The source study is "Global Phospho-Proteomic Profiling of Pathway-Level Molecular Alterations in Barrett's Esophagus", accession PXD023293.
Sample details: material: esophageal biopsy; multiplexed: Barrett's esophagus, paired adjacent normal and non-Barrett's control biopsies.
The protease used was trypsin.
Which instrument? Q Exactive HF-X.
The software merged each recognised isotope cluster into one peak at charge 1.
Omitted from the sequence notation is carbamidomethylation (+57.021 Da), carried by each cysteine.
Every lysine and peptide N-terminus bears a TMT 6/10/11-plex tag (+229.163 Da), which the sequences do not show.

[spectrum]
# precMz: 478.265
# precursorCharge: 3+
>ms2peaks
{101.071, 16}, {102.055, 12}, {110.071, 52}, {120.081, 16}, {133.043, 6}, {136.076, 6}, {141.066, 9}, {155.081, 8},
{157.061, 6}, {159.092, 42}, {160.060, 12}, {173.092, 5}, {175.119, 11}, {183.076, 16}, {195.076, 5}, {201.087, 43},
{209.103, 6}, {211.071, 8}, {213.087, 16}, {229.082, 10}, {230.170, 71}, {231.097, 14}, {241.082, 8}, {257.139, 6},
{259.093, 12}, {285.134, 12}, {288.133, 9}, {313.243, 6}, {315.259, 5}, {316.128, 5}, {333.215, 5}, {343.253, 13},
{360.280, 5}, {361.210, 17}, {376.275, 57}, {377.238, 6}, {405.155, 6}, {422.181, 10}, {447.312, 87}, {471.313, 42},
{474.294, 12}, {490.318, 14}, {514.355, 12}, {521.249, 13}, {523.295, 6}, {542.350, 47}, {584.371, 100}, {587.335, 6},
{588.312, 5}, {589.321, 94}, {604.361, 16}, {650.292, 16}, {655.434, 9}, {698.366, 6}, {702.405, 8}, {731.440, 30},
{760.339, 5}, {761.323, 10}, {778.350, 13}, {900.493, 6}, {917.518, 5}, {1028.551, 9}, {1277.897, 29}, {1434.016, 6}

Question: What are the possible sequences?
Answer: LQALQEVCSR - 0.99

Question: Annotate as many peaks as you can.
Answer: 101.07 (Imm-Q), 102.06 (Imm-E), 133.04 (Imm-C(cam)), 175.12 (y1), 230.17 (whole tag), 315.26 (a1), 343.25 (b1), 405.16 (y3-NH3), 422.18 (y3), 471.31 (b2), 514.36 (a3), 521.25 (y4), 542.35 (b3), 650.29 (y5), 655.43 (b4), 760.34 (y6-H2O), 761.32 (y6-NH3), 778.35 (y6)